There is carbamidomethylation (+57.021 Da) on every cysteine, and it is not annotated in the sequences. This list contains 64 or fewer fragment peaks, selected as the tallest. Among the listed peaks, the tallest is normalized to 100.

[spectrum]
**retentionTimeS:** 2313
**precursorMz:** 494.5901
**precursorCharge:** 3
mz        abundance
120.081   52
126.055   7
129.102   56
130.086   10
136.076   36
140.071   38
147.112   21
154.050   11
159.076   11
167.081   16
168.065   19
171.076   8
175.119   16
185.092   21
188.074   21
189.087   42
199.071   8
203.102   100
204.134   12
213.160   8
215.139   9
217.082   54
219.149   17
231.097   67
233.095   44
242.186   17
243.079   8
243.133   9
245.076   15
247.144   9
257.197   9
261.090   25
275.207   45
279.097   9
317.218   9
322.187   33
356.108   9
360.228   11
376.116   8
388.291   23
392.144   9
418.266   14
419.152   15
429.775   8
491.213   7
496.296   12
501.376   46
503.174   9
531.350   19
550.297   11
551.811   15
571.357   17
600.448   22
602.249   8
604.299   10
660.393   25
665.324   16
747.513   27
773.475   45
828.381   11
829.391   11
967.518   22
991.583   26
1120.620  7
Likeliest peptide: TEMEN(deam)EFVLIKK (confidence 0.98)
PTMs: deamidation on N5
Chemical formula: C66H108N14O22S
Theoretical neutral mass: 1480.7483 Da
Precursor error: +0.1 ppm
Cleavages seen: 9 of 11
Source protein: Keratin, type II cytoskeletal 8 (KRT8, P05787)
Position in protein: 187-198
Organism: Homo sapiens
Measured neutral mass: 1480.748 Da
Residues the ladder does not order: T1-E2, N5-E6
Annotation: 120.08 imm. F | 129.10 y1-H2O | 130.09 y1-NH3 | 147.11 y1 | 203.10 a2 | 231.10 b2 | 257.20 y2-H2O | 275.21 y2 | 360.23 internal-FVL | 376.12 internal-MEN(deam) | 388.29 y3 | 392.14 internal-N(deam)EF | 429.78 y7-H2O^2+ | 491.21 internal-N(deam)EFV | 496.30 y8^2+ | 501.38 y4 | 551.81 y9-H2O^2+ | 600.45 y5 | 747.51 y6 | 991.58 y8 | 1120.62 y9

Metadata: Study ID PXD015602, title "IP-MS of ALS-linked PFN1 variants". The sample was prepared from Homo sapiens. The proteins underwent trypsin digestion. Fragment spectra were generated by HCD and measured on Q Exactive.